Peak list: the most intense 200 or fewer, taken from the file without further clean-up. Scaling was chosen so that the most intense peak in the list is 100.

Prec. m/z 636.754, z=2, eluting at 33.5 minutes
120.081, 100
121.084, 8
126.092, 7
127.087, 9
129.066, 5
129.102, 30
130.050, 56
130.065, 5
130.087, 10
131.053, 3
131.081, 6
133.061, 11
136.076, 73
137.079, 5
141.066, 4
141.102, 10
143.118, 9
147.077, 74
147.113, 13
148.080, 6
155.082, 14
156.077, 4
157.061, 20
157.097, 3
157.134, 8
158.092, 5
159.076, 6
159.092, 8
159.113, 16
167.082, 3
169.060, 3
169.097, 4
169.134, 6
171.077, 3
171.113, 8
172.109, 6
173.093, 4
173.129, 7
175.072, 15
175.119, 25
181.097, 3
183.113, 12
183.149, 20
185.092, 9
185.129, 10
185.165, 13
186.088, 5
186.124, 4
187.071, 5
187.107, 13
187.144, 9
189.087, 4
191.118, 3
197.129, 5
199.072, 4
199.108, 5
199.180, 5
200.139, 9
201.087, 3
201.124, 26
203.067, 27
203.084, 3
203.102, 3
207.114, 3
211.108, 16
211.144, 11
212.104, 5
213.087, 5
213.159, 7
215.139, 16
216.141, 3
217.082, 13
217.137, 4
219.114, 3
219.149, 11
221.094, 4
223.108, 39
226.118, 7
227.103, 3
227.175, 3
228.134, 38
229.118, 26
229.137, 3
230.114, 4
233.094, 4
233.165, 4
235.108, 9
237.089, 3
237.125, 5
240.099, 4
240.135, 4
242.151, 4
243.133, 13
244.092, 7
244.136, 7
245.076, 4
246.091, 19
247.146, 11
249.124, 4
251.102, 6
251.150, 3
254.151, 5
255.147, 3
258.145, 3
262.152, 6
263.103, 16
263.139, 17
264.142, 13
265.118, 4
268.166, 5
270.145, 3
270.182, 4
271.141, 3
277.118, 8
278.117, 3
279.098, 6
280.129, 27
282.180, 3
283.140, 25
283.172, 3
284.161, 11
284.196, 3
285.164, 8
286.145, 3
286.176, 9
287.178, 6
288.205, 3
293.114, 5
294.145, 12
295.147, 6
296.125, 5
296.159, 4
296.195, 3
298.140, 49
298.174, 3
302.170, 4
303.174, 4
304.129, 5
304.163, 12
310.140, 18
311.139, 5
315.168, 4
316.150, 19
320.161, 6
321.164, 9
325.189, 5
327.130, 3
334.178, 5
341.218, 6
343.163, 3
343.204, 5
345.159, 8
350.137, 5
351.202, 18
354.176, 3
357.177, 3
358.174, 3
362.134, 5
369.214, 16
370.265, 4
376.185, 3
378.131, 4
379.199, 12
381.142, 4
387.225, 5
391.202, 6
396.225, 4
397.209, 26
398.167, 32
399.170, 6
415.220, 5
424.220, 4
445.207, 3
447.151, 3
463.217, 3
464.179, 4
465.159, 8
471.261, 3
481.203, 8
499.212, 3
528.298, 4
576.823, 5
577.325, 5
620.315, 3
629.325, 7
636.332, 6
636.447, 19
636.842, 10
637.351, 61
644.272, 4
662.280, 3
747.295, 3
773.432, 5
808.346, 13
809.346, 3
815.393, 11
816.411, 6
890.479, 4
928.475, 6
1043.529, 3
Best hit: SDFDPGQDTYQ, probability 99%
Formula: C54H73N13O23
Monoisotopic mass: 1271.4942 Da
Bonds covered: 6 of 10
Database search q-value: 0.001
Protein's organism: Mus musculus
Observed mass: 1271.493 Da
Cleavage: one end was not made by the enzyme
Residues the ladder does not order: S1-D2, P5-Q7, D8-T9
Interpreted peaks: [(120.081, "imm F"), (121.084, "imm F M+1"), (129.066, "y1-H2O+"), (130.050, "y1-NH3+"), (131.053, "y1-NH3+ M+1"), (136.076, "imm Y"), (137.079, "imm Y M+1"), (147.077, "y1+"), (148.080, "y1+ M+1"), (175.072, "a2+"), (203.067, "b2+"), (283.140, "internal PGQ"), (293.114, "y2-NH3+"), (310.140, "y2+"), (350.137, "b3+"), (378.131, "internal DFD"), (398.167, "internal DPGQ"), (399.170, "internal DPGQ M+1"), (447.151, "b4-H2O+"), (465.159, "b4+"), (499.212, "internal PGQDT"), (662.280, "internal PGQDTY"), (747.295, "b7+"), (808.346, "y7+"), (809.346, "y7+ M+1")]

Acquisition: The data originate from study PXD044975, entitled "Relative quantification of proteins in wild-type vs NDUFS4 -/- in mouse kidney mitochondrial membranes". The sample under study is from Mus musculus. Sample details: material: kidney mitochondrial membranes; genotype: Ndufs4 knockout (-/-); health: Leigh syndrome model; time: age 4-5 weeks. Peptides were produced with trypsin as the protease. These are HCD spectra acquired on Q Exactive HF.